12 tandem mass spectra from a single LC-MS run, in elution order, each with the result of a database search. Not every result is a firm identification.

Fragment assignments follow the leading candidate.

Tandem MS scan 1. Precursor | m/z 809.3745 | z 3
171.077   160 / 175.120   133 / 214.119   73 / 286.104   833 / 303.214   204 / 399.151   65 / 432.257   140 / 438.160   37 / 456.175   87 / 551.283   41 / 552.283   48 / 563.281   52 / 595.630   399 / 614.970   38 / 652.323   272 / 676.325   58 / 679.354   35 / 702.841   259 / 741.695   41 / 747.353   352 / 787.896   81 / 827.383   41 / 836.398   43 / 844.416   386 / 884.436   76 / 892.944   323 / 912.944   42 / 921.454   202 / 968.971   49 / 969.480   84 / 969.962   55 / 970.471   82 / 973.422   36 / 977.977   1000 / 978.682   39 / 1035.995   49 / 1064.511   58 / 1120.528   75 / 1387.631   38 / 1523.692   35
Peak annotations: 171.077 = internal P(+15.99)G | 175.120 = y1 | 286.104 = internal P(+15.99)GD | 303.214 = y2 | 399.151 = internal P(+15.99)GDP(+15.99) | 432.257 = y3 | 456.175 = internal P(+15.99)GDP(+15.99)G | 551.283 = internal P(+15.99)GPP(+15.99)GL | 676.325 = y5 | 702.841 = y12++ | 747.353 = y21+++ | 787.896 = y14++ | 844.416 = y15++ | 884.436 = y16-NH3++ | 892.944 = y16++ | 912.944 = y17-NH3++ | 921.454 = y17++ | 968.971 = y18-H2O++ | 969.480 = y18-H2O++ iso1 | 977.977 = y18++ | 1120.528 = y21++
Likeliest peptide: GEP(+15.99)GDP(+15.99)GPP(+15.99)GLP(+15.99)GTSVRDEDEKR 0.70

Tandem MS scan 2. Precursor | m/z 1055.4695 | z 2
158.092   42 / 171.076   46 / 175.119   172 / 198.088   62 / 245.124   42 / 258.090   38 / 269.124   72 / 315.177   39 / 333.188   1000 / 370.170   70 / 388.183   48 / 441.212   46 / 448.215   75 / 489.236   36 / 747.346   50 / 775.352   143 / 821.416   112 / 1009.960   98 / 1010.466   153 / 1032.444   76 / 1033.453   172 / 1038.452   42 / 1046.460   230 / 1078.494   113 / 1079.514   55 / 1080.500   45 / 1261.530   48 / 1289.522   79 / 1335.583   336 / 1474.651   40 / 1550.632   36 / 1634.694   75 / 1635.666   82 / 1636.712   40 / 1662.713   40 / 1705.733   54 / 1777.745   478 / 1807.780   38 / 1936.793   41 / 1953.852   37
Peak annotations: 158.092 = y1-NH3 | 175.119 = y1 | 198.088 = b2-H2O | 245.124 = y2-NH3 | 258.090 = internal PC(+57.02) | 269.124 = b3-H2O | 315.177 = y3-H2O | 333.188 = y3 | 370.170 = b4-H2O | 388.183 = b4 | 441.212 = b5-H2O | 448.215 = y4 | 489.236 = internal PYID | 775.352 = b7 | 821.416 = y7 | 1032.444 = b9 | 1046.460 = precursor-H2O++ | 1078.494 = y9 | 1261.530 = a11 | 1289.522 = b11 | 1335.583 = y11 | 1474.651 = y12-NH3 | 1634.694 = y13-NH3 | 1662.713 = b14 | 1705.733 = y14-NH3 | 1777.745 = b15
Likeliest peptide: (+57.02)-GTATAC(+57.02)RPC(+57.02)PC(+57.02)PYIDASR 0.40

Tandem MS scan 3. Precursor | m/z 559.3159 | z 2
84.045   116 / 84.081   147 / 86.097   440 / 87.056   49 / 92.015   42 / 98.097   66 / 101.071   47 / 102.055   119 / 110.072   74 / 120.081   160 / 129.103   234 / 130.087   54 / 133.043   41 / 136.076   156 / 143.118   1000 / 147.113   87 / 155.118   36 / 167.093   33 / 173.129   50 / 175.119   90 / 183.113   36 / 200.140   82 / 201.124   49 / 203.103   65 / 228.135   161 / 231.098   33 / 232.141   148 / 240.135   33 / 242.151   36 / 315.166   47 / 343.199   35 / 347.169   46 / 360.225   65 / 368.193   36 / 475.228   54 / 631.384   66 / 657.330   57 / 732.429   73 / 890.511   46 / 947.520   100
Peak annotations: 84.081 = imm. K-NH3 | 86.097 = imm. L/I | 87.056 = imm. N | 129.103 = y1-H2O | 130.087 = y1-NH3 | 143.118 = a1 | 147.113 = y1 | 173.129 = internal SI-CO | 183.113 = internal SI-H2O | 200.140 = a2 | 201.124 = internal SI | 228.135 = b2 | 315.166 = b3 | 343.199 = y3-NH3 | 360.225 = y3 | 368.193 = b4-H2O | 631.384 = y6 | 732.429 = y7 | 947.520 = y10
Likeliest peptide: (+57.02)-LGSATASINVK 0.90
Order taken from the database: A6-I8, N9-V10

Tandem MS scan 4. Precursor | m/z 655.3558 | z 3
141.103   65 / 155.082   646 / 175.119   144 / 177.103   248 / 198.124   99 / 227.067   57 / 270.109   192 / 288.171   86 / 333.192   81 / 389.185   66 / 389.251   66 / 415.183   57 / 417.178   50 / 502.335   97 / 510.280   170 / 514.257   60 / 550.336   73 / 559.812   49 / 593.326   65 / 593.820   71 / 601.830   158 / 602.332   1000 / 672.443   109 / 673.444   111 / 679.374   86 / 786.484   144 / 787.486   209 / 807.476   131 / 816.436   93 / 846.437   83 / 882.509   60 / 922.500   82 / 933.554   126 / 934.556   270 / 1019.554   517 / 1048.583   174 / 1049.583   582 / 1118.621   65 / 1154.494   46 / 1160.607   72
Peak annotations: 175.119 = y1 | 177.103 = a1 | 333.192 = b2 | 415.183 = internal VEEG | 510.280 = y8++ | 550.336 = y4 | 559.812 = y9++ | 679.374 = y5 | 807.476 = y6 | 816.436 = y14++ | 846.437 = b7 | 922.500 = y7 | 1019.554 = y8 | 1118.621 = y9
Likeliest peptide: (+57.02)-FKVEEGVVPDKEYVLR 0.65 / FK(+57.02)VEEGVVPDKEYVLR 0.05
These differ only in where the modification sits.

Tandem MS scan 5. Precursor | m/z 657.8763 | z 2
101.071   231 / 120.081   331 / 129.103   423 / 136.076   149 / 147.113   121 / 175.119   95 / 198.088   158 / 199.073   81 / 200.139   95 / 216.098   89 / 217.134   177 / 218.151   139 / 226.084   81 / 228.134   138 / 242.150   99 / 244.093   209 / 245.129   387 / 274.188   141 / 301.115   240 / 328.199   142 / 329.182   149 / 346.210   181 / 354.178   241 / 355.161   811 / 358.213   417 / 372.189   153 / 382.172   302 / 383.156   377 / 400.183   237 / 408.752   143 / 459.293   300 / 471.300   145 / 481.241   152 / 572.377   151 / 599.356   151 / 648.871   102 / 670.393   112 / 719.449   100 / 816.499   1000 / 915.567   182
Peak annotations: 101.071 = a1 | 120.081 = imm. F | 129.103 = y1-H2O | 147.113 = y1 | 200.139 = y2-H2O | 216.098 = a2 | 217.134 = internal PF-CO | 218.151 = y2 | 226.084 = b2-H2O | 242.150 = internal LQ | 244.093 = b2 | 245.129 = internal PF | 301.115 = b3 | 328.199 = y3-H2O | 329.182 = y3-NH3 | 346.210 = y3 | 358.213 = internal PFI | 372.189 = a4 | 382.172 = b4-H2O | 383.156 = b4-NH3 | 400.183 = b4 | 408.752 = y7++ | 459.293 = y4 | 471.300 = internal PFIL | 481.241 = b5-H2O | 572.377 = y5 | 599.356 = internal PFILQ | 648.871 = precursor-H2O++ | 670.393 = internal PFILQA | 719.449 = y6 | 816.499 = y7 | 915.567 = y8
Likeliest peptide: QS(+27.99)GVVPFILQAK 0.65 / (+27.99)-QSGVVPFILQAK 0.10
These differ only in where the modification sits.

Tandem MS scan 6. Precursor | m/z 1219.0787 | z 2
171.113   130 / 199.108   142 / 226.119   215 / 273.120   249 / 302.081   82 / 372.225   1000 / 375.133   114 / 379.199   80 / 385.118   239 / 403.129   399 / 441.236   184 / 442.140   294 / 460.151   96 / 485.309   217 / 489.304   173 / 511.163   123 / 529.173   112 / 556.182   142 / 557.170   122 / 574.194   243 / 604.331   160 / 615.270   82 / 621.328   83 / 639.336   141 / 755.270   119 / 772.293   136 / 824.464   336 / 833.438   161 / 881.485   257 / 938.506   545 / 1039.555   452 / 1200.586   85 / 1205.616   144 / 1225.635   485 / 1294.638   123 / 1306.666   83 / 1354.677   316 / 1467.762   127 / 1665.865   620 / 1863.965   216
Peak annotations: 171.113 = internal PT-CO | 199.108 = internal PT | 226.119 = internal PQ | 273.120 = internal TGN | 302.081 = b3 | 372.225 = y3 | 375.133 = a4 | 385.118 = b4-H2O | 403.129 = b4 | 441.236 = internal PTLE | 442.140 = b5-H2O | 460.151 = b5 | 485.309 = y4 | 556.182 = b6-H2O | 557.170 = b6-NH3 | 574.194 = b6 | 639.336 = internal PTPTLE | 755.270 = b8-NH3 | 772.293 = b8 | 824.464 = y8 | 833.438 = y16++ | 881.485 = y9 | 938.506 = y10 | 1039.555 = y11 | 1225.635 = y12 | 1354.677 = y13 | 1467.762 = y14 | 1665.865 = y16 | 1863.965 = y18
Likeliest peptide: C(+39.99)SATGNPTPTLEWTGGPGGQLPQK 0.70

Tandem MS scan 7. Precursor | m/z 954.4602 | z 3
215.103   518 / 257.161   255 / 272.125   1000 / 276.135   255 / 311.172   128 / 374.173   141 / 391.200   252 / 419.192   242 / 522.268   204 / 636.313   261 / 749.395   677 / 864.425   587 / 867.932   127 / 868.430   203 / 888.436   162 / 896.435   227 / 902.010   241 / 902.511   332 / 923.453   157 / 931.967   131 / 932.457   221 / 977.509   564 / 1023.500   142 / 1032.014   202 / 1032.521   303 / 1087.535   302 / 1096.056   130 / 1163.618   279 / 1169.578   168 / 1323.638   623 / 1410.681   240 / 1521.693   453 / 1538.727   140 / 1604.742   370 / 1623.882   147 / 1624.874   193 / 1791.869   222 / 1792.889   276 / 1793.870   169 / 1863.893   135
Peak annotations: none
Likeliest peptide: no reliable match

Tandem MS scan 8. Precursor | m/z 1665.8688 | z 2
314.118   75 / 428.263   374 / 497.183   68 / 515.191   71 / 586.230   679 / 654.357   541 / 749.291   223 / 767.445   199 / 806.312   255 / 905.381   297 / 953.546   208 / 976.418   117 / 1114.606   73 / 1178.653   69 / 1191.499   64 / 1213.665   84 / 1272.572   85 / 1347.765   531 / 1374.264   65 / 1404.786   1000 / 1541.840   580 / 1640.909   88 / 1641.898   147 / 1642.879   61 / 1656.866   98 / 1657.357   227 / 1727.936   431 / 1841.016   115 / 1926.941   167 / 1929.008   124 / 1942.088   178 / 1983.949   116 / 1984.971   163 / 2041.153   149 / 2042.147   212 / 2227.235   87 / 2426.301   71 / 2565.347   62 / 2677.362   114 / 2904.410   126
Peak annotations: 314.118 = b3 | 428.263 = y4 | 497.183 = b5-H2O | 515.191 = b5 | 586.230 = b6 | 654.357 = y6 | 749.291 = b7 | 767.445 = y7 | 806.312 = b8 | 905.381 = b9 | 953.546 = y9 | 976.418 = b10 | 1191.499 = b12 | 1213.665 = y24++ | 1272.572 = b13-H2O | 1347.765 = y13 | 1404.786 = y14 | 1541.840 = y15 | 1640.909 = y16 | 1656.866 = precursor-H2O++ | 1657.357 = precursor-NH3++ | 1727.936 = y17 | 1841.016 = y18 | 1926.941 = b19 | 1942.088 = y19 | 1983.949 = b20 | 2041.153 = y20 | 2042.147 = y20 iso1 | 2227.235 = y22 | 2426.301 = y24 | 2677.362 = b27
Likeliest peptide: C(+39.99)VASNAYGVAQSVVTLSVHGPPTVSVLPEGPVR 0.70

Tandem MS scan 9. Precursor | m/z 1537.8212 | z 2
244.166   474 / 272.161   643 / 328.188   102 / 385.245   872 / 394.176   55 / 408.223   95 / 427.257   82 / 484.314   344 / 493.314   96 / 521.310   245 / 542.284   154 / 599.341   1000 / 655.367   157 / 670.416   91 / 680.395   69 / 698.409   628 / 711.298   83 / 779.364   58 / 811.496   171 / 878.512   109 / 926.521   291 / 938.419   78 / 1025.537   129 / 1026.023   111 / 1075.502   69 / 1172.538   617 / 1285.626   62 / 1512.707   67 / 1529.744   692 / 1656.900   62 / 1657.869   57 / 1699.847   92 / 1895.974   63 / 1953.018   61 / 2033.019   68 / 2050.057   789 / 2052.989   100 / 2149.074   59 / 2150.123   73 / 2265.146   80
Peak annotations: 244.166 = a2 | 272.161 = b2 | 328.188 = internal IVD | 385.245 = b3 | 394.176 = y3 | 408.223 = internal PGPVG | 427.257 = internal IVDV | 484.314 = b4 | 521.310 = internal PGPVGI | 599.341 = b5 | 670.416 = a6 | 680.395 = b6-H2O | 698.409 = b6 | 711.298 = y6 | 811.496 = b7 | 926.521 = b8 | 938.419 = y8 | 1172.538 = y10 | 1285.626 = y11 | 1512.707 = y13-NH3 | 1529.744 = y13 | 1699.847 = y15 | 1895.974 = y17 | 2033.019 = y19-NH3 | 2050.057 = y19
Likeliest peptide: (+57.02)-TIIVDVLDVPGPVGIPFLPHNLTTDSC(+57.02)K 0.75

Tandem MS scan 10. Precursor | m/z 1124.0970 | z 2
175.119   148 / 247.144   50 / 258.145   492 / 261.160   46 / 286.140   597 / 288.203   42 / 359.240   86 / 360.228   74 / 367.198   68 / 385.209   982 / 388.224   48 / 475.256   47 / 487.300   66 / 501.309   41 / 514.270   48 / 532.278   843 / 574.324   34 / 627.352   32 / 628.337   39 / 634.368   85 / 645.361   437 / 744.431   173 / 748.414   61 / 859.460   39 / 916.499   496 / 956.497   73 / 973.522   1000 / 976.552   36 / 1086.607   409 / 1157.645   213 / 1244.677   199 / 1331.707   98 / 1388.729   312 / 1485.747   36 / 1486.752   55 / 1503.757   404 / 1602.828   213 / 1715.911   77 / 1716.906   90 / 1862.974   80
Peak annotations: 175.119 = y1 | 247.144 = internal VF | 258.145 = a2 | 261.160 = internal FL | 286.140 = b2 | 288.203 = y2 | 359.240 = y3 | 360.228 = internal IVF | 367.198 = b3-H2O | 385.209 = b3 | 475.256 = internal FLVD | 487.300 = y4 | 514.270 = b4-H2O | 532.278 = b4 | 627.352 = b5-H2O | 634.368 = y5 | 645.361 = b5 | 744.431 = b6 | 748.414 = y6 | 859.460 = b7 | 916.499 = y8 | 956.497 = y9-NH3 | 973.522 = y9 | 1086.607 = y10 | 1157.645 = y11 | 1244.677 = y12 | 1388.729 = y14 | 1485.747 = y15-H2O | 1486.752 = y15-H2O iso1 | 1503.757 = y15 | 1602.828 = y16 | 1715.911 = y17 | 1716.906 = y17 iso1 | 1862.974 = y18
Likeliest peptide: (+57.02)-DIVFLVDGSSALGPANFQAIR 0.65

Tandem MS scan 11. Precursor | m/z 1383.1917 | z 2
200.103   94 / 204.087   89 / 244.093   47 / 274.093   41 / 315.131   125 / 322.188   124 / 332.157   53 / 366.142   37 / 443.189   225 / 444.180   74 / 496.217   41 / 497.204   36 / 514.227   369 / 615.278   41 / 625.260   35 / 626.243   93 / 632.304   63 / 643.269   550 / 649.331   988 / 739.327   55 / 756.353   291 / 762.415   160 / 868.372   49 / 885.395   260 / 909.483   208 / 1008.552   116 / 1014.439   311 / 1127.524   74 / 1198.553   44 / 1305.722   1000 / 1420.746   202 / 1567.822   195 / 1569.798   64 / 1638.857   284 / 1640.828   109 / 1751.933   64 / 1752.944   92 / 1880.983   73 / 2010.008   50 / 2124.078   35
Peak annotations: 200.103 = b2 | 244.093 = internal DQ | 315.131 = b3 | 322.188 = y2 | 443.189 = b4 | 496.217 = b5-H2O | 497.204 = b5-NH3 | 514.227 = b5 | 615.278 = a6 | 625.260 = b6-H2O | 626.243 = b6-NH3 | 632.304 = y5-NH3 | 643.269 = b6 | 649.331 = y5 | 739.327 = b7-NH3 | 756.353 = b7 | 762.415 = y6 | 868.372 = b8-NH3 | 885.395 = b8 | 909.483 = y7 | 1008.552 = y8 | 1014.439 = b9 | 1127.524 = b10 | 1198.553 = b11 | 1305.722 = y11 | 1420.746 = y12 | 1567.822 = y13 | 1638.857 = y14 | 1751.933 = y15 | 1752.944 = y15 iso1 | 1880.983 = y16 | 2010.008 = y17
Likeliest peptide: (+57.02)-AADQAELEEIAFDPSLVFIPTEFR 0.75

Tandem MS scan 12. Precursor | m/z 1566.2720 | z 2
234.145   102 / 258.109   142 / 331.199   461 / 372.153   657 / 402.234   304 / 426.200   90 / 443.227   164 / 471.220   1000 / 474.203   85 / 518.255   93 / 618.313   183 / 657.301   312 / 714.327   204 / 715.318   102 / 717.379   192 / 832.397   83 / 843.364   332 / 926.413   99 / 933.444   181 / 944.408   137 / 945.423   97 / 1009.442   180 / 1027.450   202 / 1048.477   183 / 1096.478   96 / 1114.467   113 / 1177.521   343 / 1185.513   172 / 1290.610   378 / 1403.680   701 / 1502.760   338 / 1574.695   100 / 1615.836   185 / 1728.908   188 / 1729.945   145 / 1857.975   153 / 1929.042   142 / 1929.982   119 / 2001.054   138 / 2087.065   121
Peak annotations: 234.145 = y2 | 258.109 = b2 | 331.199 = y3 | 372.153 = b3 | 402.234 = y4 | 443.227 = a4 | 471.220 = b4 | 474.203 = internal WGET | 618.313 = y6 | 657.301 = b5 | 714.327 = b6 | 717.379 = y7 | 832.397 = y8 | 843.364 = b7 | 926.413 = b8-H2O | 933.444 = y9 | 944.408 = b8 | 1027.450 = b9-H2O | 1048.477 = y10 | 1114.467 = b10-H2O | 1177.521 = y11 | 1185.513 = b11-H2O | 1290.610 = y12 | 1403.680 = y13 | 1502.760 = y14 | 1615.836 = y15 | 1728.908 = y16 | 1857.975 = y17 | 1929.042 = y18 | 2087.065 = y20
Likeliest peptide: (+57.02)-AENVWGETTSAAELLVLLEDTDVTDAPSK 0.75

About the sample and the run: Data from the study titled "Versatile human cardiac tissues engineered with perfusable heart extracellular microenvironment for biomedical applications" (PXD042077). Sample origin: Sus scrofa domesticus. Sample details: material: decellularized heart extracellular matrix hydrogel. Enzyme used for proteolysis: trypsin. Fragmentation was carried out by HCD, with Q Exactive HF as the instrument.